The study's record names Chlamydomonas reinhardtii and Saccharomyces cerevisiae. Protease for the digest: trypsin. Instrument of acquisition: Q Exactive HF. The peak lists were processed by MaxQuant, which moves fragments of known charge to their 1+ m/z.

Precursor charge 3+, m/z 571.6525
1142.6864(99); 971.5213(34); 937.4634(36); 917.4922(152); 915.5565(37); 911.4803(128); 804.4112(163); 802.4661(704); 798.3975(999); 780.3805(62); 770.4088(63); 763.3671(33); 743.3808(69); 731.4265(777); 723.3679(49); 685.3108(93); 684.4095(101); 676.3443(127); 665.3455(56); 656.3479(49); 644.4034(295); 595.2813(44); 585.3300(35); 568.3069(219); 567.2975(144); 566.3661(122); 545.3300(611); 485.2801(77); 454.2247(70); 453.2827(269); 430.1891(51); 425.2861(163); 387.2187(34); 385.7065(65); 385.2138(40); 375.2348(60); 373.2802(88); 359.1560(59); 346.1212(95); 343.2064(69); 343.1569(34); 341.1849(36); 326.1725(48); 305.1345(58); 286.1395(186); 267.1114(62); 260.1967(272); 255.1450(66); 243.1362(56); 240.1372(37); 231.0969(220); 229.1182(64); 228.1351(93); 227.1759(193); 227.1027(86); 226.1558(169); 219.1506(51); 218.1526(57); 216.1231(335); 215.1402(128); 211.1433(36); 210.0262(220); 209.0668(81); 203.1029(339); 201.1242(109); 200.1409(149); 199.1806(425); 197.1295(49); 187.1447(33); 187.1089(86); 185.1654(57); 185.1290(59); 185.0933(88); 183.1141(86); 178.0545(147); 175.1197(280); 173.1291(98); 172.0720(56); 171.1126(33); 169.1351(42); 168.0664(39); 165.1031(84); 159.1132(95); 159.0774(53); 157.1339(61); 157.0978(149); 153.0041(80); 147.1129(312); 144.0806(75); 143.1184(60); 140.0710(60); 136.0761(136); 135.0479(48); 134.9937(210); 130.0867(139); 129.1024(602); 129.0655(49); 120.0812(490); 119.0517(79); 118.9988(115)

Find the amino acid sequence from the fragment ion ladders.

Precursor record: m/z 571.6525 | charge 3+ | neutral mass 1711.936 Da.

Starting from water plus a proton (19.018), the y series reads from the C-terminus:
y1 147.1129: +128.0951 = K
y2 260.1967: +113.0838 = L/I
y3 373.2802: +113.0835 = L/I
y5 545.3300: +172.0498 = tentatively D + G, order unknown
y6 644.4034: +99.0734 = V
y7 731.4265: +87.0231 = S
y8 802.4661: +71.0396 = A
y9 915.5565: +113.0904 = L/I
y ion 1142.6864: +227.1299 = tentatively A + R, or L/I + N, or Q + V, order unknown
The gap from the last y ion to the whole peptide (MH+) is 570.26, which corresponds to a gap, left open

b-ion series, N-terminus onward, starting at 1.007 (a proton):
b2 231.0969: +230.0896 = tentatively E + T, or M + V, order unknown
b3 346.1212: +115.0243 = D
b ion 685.3108: +339.1896 = a gap, left open
b ion 798.3975: +113.0867 = L/I
b ion 911.4803: +113.0828 = L/I

Between the cleavages of b 346.1212 and y 1142.6864, by the precursor mass: 225.14 = tentatively K + P, order unknown
Between the cleavages of b 685.3108 and y 1142.6864, by the precursor mass: 114.05 = a mass that would fit N, or G + G

What the steps support is (230.0896 Da)D(225.14 Da)(114.05 Da)LLASV(172.0498 Da)LLK; they leave the rest open. Any L could be I.

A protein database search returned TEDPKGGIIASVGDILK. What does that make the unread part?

The gap of 230.0896 is TE, calculated 230.090.
The gap of 225.14 is PK, calculated 225.148.
The gap of 114.05 is GG, calculated 114.043.
The gap of 172.0498 is GD, calculated 172.048.
The whole peptide comes to 1711.936 Da, against 1711.936 measured.

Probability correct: 99%
Matched peaks: y1-H2O at 129.1024; y1-NH3 at 130.0867; y1 at 147.1129; y3 2+ at 187.1447; a2 at 203.1029; int(GGI) at 228.1351; b2 at 231.0969; y2 at 260.1967; b5 2+ at 286.1395; b7 2+ at 343.1569; b3 at 346.1212; int(SVGD) at 359.1560; y3 at 373.2802; int(PKGGI) at 453.2827; y5 at 545.3300; int(PKGGII) at 566.3661; y6 at 644.4034; y14 2+ at 684.4095; b7 at 685.3108; y7 at 731.4265; a8 at 770.4088; b8-H2O at 780.3805; b8 at 798.3975; y8 at 802.4661; b9 at 911.4803; y9 at 915.5565; y12 at 1142.6864